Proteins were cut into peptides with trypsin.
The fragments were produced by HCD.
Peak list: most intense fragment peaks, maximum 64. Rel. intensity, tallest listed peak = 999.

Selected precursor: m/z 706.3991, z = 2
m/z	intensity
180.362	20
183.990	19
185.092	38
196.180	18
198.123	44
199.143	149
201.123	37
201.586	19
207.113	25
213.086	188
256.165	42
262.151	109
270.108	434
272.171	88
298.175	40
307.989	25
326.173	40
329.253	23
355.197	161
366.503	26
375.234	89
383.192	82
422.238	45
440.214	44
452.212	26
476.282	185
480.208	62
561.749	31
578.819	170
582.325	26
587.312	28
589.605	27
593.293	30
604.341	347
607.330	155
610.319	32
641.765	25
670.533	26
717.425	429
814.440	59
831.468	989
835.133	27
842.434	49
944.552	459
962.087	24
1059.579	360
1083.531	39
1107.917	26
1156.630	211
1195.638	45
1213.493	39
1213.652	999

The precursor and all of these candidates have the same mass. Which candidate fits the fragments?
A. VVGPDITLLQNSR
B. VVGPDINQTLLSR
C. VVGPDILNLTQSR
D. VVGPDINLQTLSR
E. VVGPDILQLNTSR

It's D: VVGPDINLQTLSR. Tally of matched b and y ions: 10 for A, 12 for B, 11 for C, 14 for D and 10 for E.

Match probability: 0.99
Fragment matches:
| m/z | ion |
|---|---|
| 262.151 | y2 |
| 375.234 | y3 |
| 476.282 | y4 |
| 604.341 | y5 |
| 717.425 | y6 |
| 831.468 | y7 |
| 944.552 | y8 |
| 1059.579 | y9 |
| 1156.630 | y10 |
| 578.819 | y10²⁺ |
| 1213.652 | y11 |
| 607.330 | y11²⁺ |
| 199.143 | b2 |
| 256.165 | b3 |
| 587.312 | y5-NH3 |
| 814.440 | y7-NH3 |
| 1195.638 | y11-H2O |
| 185.092 | PD-CO internal |
| 201.123 | LS internal |
| 213.086 | PD internal |
| 270.108 | GPD internal |
| 326.173 | PDI internal |
| 383.192 | GPDI internal |
| 440.214 | PDIN internal |